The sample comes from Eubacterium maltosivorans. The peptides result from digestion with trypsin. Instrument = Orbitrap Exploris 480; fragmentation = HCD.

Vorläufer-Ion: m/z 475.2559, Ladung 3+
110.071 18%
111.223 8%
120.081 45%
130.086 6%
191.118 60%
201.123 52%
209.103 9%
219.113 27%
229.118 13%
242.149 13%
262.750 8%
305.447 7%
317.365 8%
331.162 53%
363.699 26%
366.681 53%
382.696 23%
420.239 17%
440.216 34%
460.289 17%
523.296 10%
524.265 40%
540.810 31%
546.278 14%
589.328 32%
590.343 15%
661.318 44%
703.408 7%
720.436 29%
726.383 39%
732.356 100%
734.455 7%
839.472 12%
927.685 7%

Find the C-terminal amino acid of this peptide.
Arginine, i.e. R.

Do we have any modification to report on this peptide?
No modification to report.

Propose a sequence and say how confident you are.
EDVLQIHEATLR - firm

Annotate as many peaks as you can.
460.289 → y4
589.328 → y5
726.383 → y6
363.699 → y6²⁺
839.472 → y7
420.239 → y7²⁺
540.810 → y9²⁺
590.343 → y10²⁺
110.071 → Imm-H

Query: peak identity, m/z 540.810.
The m/z 540.810 peak is y9²⁺, meaning the last 9 residues (LQIHEATLR), charge 2+.

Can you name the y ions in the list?
y4, y5, y6, y7, y9 and y10.

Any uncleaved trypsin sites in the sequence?
No, none.